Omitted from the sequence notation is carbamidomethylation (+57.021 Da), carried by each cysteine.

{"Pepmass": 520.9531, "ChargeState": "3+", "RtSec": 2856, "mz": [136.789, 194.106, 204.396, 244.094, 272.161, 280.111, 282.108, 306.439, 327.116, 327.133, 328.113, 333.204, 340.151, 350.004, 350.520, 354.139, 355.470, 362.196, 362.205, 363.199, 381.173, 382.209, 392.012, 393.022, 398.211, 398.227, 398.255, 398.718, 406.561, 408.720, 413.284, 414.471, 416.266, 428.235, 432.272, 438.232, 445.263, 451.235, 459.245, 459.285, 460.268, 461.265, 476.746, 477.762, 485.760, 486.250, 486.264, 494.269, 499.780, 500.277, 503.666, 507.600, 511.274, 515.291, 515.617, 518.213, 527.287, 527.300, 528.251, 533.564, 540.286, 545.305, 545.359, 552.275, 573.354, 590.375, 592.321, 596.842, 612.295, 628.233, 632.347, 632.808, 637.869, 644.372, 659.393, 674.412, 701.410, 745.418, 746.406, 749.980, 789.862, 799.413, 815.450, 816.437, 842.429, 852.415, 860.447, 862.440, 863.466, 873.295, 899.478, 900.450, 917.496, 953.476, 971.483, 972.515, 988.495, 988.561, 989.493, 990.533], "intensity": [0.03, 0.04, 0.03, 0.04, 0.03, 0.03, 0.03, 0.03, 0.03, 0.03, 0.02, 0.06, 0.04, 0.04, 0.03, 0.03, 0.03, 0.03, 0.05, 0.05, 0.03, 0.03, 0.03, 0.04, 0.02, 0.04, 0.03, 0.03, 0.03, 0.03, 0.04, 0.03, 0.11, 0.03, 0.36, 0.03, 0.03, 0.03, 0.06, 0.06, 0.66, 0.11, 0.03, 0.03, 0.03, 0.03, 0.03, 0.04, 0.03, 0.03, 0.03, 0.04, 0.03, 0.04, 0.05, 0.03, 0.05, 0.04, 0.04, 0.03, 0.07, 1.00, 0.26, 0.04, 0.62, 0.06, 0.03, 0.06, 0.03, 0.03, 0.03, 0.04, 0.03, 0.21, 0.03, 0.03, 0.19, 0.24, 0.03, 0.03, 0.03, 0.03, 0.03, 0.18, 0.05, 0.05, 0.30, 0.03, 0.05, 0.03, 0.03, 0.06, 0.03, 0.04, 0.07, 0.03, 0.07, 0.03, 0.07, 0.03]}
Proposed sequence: RGFVLQDTVEQLR
Conf.: 99%
PTMs: none; Protein: Methionine--tRNA ligase, cytoplasmic (MARS1, P56192); Species: Homo sapiens; Neutral mass: 1559.837 Da
Identified fragments: internal QD (244.094), a3 (333.204), b7++ (408.720), y3 (416.266), a4 (432.272), b8++ (459.245), b4 (460.268), y8-H2O++ (485.760), y8-NH3++ (486.250), y8-H2O++ 13C (486.264), b9-H2O++ (499.780), b9-H2O++ 13C (500.277), y4-H2O (527.300), y4 (545.305), a5 (545.359), b5 (573.354), y10-NH3++ (592.321), y5 (644.372), b6 (701.410), y6 (745.418), b7-NH3 (799.413), b7 (816.437), y7-H2O (842.429), y7 (860.447), b8-H2O (899.478), b8-NH3 (900.450), b8 (917.496), y8-NH3 (971.483), y8 (988.495), y8 13C (989.493)

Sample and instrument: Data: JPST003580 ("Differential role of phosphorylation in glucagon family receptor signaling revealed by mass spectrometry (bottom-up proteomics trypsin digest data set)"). The sample originates from Homo sapiens. The sample: strain: FreeStyle 293-F; material: cells; treatment: vehicle (DMSO); time: 10 min. Protein digestion was performed with trypsin.